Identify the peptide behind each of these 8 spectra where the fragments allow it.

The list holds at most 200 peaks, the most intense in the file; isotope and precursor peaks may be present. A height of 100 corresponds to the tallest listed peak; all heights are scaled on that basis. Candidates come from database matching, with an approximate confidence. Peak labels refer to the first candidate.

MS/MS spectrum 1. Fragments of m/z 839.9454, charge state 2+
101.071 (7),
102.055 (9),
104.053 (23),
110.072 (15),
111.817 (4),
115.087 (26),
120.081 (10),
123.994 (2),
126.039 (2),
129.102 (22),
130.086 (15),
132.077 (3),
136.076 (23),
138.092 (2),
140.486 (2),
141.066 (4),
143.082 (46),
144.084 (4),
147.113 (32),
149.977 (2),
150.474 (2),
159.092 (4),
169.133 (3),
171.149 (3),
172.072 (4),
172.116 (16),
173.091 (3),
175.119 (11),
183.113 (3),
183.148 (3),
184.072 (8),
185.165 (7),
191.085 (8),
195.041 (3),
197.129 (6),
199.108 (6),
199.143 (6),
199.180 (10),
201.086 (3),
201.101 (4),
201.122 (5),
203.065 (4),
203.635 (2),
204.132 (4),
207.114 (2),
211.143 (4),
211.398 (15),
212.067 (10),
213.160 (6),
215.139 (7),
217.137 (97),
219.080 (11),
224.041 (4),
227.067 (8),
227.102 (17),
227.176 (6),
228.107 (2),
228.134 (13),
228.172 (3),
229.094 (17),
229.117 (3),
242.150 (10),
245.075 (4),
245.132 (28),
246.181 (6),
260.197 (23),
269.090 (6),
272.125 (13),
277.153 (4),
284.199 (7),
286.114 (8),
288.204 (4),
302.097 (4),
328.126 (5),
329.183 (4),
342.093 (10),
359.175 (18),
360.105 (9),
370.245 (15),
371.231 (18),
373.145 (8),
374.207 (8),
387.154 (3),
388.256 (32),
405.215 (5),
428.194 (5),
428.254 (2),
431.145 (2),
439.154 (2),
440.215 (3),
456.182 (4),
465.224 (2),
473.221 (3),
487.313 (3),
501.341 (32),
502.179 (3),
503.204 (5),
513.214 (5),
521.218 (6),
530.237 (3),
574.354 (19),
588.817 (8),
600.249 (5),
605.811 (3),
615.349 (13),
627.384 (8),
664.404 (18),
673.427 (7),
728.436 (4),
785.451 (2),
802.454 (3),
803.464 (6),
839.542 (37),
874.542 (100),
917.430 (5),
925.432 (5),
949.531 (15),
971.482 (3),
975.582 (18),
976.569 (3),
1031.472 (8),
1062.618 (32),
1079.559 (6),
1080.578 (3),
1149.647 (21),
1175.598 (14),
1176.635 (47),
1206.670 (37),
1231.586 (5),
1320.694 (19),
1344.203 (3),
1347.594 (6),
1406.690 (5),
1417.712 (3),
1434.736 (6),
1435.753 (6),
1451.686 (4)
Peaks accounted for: y7 = 874.542, a2 = 217.137, y11 = 1206.670, y4 = 501.341, y1 = 147.113, y9 = 1062.618, y3 = 388.256, b2 = 245.132, imm(M) = 104.053, imm(Y) = 136.076, y2 = 260.197, y1-H2O = 129.102, y10 = 1149.647, b3 = 359.175, y5 = 664.404, y8 = 975.582, y3-NH3 = 371.231, int(NN) = 229.094, y1-NH3 = 130.086, y3-H2O = 370.245, int(LN) = 228.134, int(PLYIQ) = 615.349, int(IQ) = 242.150, int(NNG) = 286.114, int(PLY) = 374.207, int(NNGS) = 373.145, imm(Q) = 101.071, int(TP) = 199.108, int(YIQ) = 405.215, b6-NH3 = 600.249, b5-NH3 = 513.214, int(PL) = 211.143, int(LY) = 277.153, int(PLYIQL) = 728.436, int(NG) = 172.072, int(PL-CO) = 183.148, b4 = 473.221, b5 = 530.237
Potential peptides:
1. MLNNGSSTPLYIQLK (0.99)
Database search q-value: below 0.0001
Residues the ladder does not order: M1-L2, P9-L10

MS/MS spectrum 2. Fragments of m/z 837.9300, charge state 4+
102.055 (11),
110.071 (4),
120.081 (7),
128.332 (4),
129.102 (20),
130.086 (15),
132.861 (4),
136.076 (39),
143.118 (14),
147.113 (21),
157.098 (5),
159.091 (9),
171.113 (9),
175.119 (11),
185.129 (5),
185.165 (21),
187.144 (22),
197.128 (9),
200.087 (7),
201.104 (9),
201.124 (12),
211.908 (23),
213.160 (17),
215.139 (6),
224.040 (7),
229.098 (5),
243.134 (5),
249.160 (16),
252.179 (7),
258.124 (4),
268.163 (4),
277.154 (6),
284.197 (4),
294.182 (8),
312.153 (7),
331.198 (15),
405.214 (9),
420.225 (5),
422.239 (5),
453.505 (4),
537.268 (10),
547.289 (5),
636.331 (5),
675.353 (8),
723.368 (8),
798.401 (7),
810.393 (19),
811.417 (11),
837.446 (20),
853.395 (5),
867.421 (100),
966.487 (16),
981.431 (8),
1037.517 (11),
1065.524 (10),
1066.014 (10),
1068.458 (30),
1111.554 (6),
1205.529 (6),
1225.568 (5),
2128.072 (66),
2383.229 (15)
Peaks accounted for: y8 = 867.421, b19 = 2128.072, imm(Y) = 136.076, y1 = 147.113, y1-H2O = 129.102, y7 = 810.393, y9 = 966.487, y1-NH3 = 130.086, b22 = 2383.229, a2 = 143.118, imm(E) = 102.055, y10 = 1037.517, y4 = 537.268, y3-NH3 = 405.214, b2 = 171.113, y6 = 723.368, y2 = 294.182, imm(F) = 120.081, y2-NH3 = 277.154, int(EI-CO) = 215.139, y5 = 636.331, b5 = 547.289, int(VG) = 157.098, y3 = 422.239, int(IA) = 185.129, int(EI) = 243.134, imm(H) = 110.071, int(ILG) = 284.197
Potential peptides:
1. IGNYVVEKPFILGHEC[+71.0371]AGEIAAVGSSVDQFK (0.90)

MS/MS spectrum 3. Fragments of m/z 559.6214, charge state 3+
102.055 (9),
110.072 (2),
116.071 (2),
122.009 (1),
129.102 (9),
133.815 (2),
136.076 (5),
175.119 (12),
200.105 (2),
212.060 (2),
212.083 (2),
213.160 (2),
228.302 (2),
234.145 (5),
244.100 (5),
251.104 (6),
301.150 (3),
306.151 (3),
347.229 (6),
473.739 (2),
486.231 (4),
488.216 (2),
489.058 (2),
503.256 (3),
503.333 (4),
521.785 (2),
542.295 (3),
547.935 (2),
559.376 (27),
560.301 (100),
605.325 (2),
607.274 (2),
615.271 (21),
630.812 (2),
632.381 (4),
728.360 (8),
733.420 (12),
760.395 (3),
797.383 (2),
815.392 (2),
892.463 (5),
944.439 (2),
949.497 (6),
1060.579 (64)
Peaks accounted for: b5 = 615.271, y6 = 733.420, imm(E) = 102.055, y1-H2O = 129.102, b6 = 728.360, y8 = 949.497, b4 = 486.231, y5 = 632.381, y4 = 503.333, b7 = 815.392, b8 = 944.439, b7-H2O = 797.383
Potential peptides:
1. RAEEELSETESIRK (0.99)
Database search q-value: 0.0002
Residues the ladder does not order: R1-E4, S11-K14

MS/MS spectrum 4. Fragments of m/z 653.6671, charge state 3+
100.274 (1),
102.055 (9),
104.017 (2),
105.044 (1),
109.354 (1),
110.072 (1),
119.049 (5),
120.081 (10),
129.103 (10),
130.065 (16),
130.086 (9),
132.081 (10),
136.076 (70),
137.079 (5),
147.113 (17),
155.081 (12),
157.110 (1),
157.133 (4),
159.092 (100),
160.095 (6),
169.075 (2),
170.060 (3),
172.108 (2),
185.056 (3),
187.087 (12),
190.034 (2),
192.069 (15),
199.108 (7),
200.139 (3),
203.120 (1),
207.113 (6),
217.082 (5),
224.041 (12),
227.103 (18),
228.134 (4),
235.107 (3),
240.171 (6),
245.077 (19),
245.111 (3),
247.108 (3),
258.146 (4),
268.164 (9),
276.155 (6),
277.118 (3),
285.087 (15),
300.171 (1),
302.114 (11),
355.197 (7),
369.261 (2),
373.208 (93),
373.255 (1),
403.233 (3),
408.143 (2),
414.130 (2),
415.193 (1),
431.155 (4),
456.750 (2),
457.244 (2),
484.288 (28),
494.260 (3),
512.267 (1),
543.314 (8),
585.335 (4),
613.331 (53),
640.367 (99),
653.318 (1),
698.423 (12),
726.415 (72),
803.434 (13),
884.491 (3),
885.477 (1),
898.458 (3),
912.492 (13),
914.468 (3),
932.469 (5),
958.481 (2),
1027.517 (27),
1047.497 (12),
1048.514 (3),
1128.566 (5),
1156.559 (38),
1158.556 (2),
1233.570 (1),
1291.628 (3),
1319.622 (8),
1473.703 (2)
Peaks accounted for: imm(W) = 159.092, y6 = 640.367, y3 = 373.208, b6 = 726.415, imm(Y) = 136.076, b5 = 613.331, b9 = 1156.559, b4 = 484.288, b8 = 1027.517, int(DE) = 245.077, int(PE) = 227.103, y1 = 147.113, b7 = 912.492, y7 = 803.434, y9 = 1047.497, int(PG) = 155.081, a6 = 698.423, int(WD) = 302.114, y1-H2O = 129.103, b2-NH3²⁺ = 120.081, imm(E) = 102.055, int(PGL) = 268.164, y1-NH3 = 130.086, y5 = 543.314, b10 = 1319.622, y3-H2O = 355.197, int(PE-CO) = 199.108, imm(W) isotope = 160.095, y2 = 276.155, a9 = 1128.566, y8 = 932.469, imm(Y) isotope = 137.079, int(DE-CO) = 217.082, y2-H2O = 258.146, int(WDE) = 431.155, a5 = 585.335, y8-H2O = 914.468, a10 = 1291.628, int(PGLPE) = 494.260, b12 = 1473.703, b3 = 369.261, b7²⁺ = 456.750, int(DEY) = 408.143, int(LW) = 300.171, y10 = 1233.570
Potential peptides:
1. RVLDELWDEYPGLPEK (0.99)
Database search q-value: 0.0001
Residues the ladder does not order: R1-L3

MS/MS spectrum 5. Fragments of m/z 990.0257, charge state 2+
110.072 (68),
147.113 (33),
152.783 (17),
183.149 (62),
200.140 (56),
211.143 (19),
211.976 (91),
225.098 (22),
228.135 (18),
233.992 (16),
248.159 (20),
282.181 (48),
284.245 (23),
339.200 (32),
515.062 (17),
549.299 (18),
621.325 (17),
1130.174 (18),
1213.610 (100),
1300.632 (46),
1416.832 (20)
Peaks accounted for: y12 = 1213.610, a2 = 200.140, int(PIA) = 282.181, y13 = 1300.632, y1 = 147.113, int(PIAG) = 339.200, b6-NH3 = 549.299, b2 = 228.135
Potential peptides:
1. QVPIAGLSPDQEPSAASLAK (0.60)
2. other (0.40)

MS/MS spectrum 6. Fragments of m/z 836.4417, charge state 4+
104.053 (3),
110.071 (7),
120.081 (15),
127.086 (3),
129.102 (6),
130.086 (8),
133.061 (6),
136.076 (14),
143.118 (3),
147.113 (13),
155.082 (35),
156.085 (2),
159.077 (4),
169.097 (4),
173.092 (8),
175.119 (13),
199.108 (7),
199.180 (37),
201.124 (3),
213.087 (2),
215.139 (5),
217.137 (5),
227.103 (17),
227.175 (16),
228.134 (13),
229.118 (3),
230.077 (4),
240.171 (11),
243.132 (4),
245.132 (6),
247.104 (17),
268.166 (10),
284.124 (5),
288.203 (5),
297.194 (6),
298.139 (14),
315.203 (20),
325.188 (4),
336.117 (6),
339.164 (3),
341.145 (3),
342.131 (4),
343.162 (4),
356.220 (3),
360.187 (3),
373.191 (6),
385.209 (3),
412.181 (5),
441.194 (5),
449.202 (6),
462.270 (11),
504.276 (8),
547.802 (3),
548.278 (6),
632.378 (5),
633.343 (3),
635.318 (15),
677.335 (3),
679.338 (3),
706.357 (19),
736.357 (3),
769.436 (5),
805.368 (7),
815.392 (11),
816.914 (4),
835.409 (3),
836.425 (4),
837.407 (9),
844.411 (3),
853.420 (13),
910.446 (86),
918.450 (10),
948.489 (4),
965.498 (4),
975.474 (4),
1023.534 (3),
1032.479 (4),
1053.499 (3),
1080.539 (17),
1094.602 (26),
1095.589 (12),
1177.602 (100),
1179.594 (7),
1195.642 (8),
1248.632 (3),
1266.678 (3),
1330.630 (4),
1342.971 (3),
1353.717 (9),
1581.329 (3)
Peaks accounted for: a2 = 199.180, y10 = 1094.602, y3 = 315.203, b2 = 227.175, imm(F) = 120.081, y1 = 147.113, y4 = 462.270, y13 = 1353.717, y1-NH3 = 130.086, y11 = 1195.642, imm(H) = 110.071, int(QML) = 373.191, y1-H2O = 129.102, y3-H2O = 297.194, y7 = 769.436, y6 = 632.378, int(PEDV) = 441.194, b8-NH3 = 948.489, int(PED) = 342.131, b8 = 965.498, b14²⁺ = 816.914, y10²⁺ = 547.802, b3 = 356.220, b6 = 736.357, y12 = 1266.678, y2-NH3 = 201.124, imm(M) = 104.053
Potential peptides:
1. IIEENHTKPEDVVQMLLSATPDLHAVFPAK (0.90)
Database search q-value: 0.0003
Residues the ladder does not order: E4-H6, T7-K8, P9-Q14, M15-L17, P21-L23, A25-V26, P28-A29

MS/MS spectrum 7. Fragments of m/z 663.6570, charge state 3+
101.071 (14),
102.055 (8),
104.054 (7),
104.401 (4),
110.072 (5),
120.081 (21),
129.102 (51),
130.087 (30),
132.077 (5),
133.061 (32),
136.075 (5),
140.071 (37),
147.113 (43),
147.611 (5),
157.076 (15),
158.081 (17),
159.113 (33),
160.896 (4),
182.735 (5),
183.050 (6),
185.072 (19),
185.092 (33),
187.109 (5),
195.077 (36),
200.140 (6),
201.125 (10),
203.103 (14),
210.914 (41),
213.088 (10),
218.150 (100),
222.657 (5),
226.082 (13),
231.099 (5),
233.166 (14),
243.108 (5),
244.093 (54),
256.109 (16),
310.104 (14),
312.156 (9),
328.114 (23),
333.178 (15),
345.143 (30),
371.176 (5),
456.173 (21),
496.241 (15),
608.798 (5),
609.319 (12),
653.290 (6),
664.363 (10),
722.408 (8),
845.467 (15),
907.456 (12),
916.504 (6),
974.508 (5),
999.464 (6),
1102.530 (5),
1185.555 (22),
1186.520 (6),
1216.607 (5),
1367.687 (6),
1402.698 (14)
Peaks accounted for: y2 = 218.150, y1-H2O = 129.102, y1 = 147.113, int(TDQ) = 345.143, y1-NH3 = 130.087, b3-H2O = 328.114, b4-H2O = 456.173, y3 = 333.178, y4 = 496.241, a2 = 203.103, imm(Q) = 101.071, y12 = 1402.698, y5 = 609.319, y2-NH3 = 201.125, b2-H2O = 213.088, a1 = 102.055, y6 = 722.408, y2-H2O = 200.140, y10 = 1216.607, y8 = 974.508, b2 = 231.099, y10²⁺ = 608.798, imm(H) = 110.072, imm(Y) = 136.075
Potential peptides:
1. ETDQISVNQDHLLYDAK (0.99)
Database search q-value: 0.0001
Residues the ladder does not order: E1-T2, D3-I5, S6-V7, N8-Q9, D10-H11

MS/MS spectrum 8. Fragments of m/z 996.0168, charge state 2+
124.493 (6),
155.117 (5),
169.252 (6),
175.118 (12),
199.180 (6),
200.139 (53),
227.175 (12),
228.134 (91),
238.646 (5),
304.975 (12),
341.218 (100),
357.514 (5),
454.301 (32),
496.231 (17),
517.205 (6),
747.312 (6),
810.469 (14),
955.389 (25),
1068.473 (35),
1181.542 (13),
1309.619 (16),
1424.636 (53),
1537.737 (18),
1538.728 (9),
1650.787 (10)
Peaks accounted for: b3 = 341.218, b2 = 228.134, a2 = 200.139, y11 = 1424.636, y8 = 1068.473, b4 = 454.301, y7 = 955.389, y12 = 1537.737, y3 = 496.231, y10 = 1309.619, b7 = 810.469, y9 = 1181.542, int(IL) = 227.175, y1 = 175.118, y13 = 1650.787, y12 isotope = 1538.728, int(IL-CO) = 199.180
Potential peptides:
1. NILLIDQILNTEDC[+71.0371]FR (0.90)

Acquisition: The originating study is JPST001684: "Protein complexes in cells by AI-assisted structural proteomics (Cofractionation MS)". The analysed material came from Bacillus subtilis subsp. subtilis str. 168. The sample was digested using trypsin. MS used: Q Exactive.